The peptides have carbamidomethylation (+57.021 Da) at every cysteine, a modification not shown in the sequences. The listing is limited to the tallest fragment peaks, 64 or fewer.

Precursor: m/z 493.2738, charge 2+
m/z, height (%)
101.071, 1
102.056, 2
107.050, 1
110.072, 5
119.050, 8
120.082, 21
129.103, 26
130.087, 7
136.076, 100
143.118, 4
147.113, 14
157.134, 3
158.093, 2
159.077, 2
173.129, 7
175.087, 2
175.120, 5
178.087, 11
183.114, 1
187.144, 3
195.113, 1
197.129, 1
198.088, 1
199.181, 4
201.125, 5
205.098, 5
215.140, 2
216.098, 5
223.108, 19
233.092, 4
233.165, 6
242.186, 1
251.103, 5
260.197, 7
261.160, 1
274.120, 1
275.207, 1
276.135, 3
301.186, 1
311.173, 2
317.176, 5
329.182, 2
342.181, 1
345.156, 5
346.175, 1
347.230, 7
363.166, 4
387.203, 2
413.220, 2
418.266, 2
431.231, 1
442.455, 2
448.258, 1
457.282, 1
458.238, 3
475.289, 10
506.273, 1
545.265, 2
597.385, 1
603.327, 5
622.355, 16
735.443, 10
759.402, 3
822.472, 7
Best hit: YSLFGASLK
Estimated confidence: secure, 99%
Next best: n/a
PTMs: none
Formula: C47H72N10O13
Bonds covered: 8 of 8
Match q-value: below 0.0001
Stretches of unproven order: none
Annotation: F immonium at 120.082, y1-H2O at 129.103, y1-NH3 at 130.087, Y immonium at 136.076, y1 at 147.113, internal-AS at 159.077, internal-GAS-H2O at 198.088, y4-NH3++ at 201.125, internal-FG at 205.098, internal-GAS at 216.098, a2 at 223.108, b2-H2O at 233.092, internal-LF-CO at 233.165, y2-H2O at 242.186, b2 at 251.103, y2 at 260.197, internal-LF at 261.160, internal-FGA at 276.135, internal-GASL at 329.182, b3-H2O at 346.175, y3 at 347.230, internal-FGAS at 363.166, y4 at 418.266, y5-H2O at 457.282, y5 at 475.289, y6 at 622.355, y7 at 735.443, y8 at 822.472

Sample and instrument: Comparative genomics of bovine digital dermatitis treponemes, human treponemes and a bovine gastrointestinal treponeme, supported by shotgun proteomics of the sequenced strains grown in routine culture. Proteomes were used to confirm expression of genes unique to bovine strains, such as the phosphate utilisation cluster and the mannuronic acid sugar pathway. Recorded for this sample: material: cell pellet. The proteins were cleaved with trypsin. For these measurements the instrument was Q Exactive.